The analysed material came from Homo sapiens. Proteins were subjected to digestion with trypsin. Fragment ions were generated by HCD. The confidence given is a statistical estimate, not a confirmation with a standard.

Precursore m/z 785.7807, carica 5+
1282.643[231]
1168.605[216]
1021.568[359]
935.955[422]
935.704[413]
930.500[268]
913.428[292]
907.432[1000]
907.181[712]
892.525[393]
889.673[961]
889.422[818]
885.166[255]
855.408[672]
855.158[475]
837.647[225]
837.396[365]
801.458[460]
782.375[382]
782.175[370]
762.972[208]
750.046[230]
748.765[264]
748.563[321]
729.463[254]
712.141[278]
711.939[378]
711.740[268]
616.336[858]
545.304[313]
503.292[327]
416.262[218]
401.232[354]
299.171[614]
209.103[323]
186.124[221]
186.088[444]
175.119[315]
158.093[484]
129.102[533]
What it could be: {"NALAHALQSSRHDC(cam)DLLREQYEEEQEGKAELQR at M+1": 0.85, "other": 0.15}
Molecular formula: C162H259N53O59S
Monoisotopic mass: 3922.8616 Da
Matched intensity: 36%
Backbone bonds with an ion: 9 of 32
Measured neutral mass: 3923.867 Da (M+1 peak)
Order taken from the database: N1-A2, A4-D15, L16-Q25, G27-K28, L31-Q32
Ion assignments: 158.093 a2; 175.119 y1; 186.088 b2; 299.171 b3; 401.232 y7++; 416.262 y3; 545.304 y4; 616.336 y5; 748.563 y31^5; 748.765 y31^5 isotope; 750.046 y18+++; 782.175 parent-NH3^5; 782.375 parent-NH3^5 isotope; 801.458 y7; 930.500 y8